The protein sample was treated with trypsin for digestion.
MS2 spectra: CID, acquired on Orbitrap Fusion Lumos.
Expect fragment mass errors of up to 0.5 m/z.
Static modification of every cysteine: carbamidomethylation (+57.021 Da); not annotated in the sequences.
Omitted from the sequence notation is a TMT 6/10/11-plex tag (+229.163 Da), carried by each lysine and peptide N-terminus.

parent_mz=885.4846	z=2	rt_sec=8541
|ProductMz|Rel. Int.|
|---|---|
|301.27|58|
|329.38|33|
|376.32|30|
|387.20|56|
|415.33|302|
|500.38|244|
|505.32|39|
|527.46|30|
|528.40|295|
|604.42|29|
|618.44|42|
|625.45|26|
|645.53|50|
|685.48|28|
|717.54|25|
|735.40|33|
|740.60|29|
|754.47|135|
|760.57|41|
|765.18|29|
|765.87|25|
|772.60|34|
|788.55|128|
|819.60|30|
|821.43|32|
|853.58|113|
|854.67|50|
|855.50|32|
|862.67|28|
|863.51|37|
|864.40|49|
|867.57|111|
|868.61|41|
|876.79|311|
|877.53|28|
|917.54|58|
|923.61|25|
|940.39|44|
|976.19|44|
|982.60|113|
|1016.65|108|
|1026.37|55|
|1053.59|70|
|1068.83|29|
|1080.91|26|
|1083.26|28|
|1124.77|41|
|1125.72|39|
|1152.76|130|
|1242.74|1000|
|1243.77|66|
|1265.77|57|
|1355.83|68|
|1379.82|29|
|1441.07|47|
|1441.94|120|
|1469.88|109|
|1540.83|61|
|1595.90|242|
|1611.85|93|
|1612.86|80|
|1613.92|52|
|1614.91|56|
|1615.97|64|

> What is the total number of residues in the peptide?
Its length is 14 residues.

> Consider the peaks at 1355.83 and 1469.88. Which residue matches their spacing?
It works out to 114.05, which fits asparagine (N) (residue mass 114.04).

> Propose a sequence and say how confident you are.
ANIPEVEAVLNTDR (confidence 0.99)

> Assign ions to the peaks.
505.32: y(4); 618.44: y(5); 717.54: y(6); 788.55: y(7); 917.54: y(8); 1016.65: y(9); 1242.74: y(11); 1355.83: y(12); 1469.88: y(13); 301.27: b(1); 415.33: b(2); 528.40: b(3); 625.45: b(4); 754.47: b(5); 853.58: b(6); 982.60: b(7); 1053.59: b(8); 1152.76: b(9); 1265.77: b(10); 1379.82: b(11); 1595.90: b(13); 500.38: a(3); 1124.77: a(9); 876.79: prec-H2O++; 854.67: b(6) isotope; 1243.77: y(11) isotope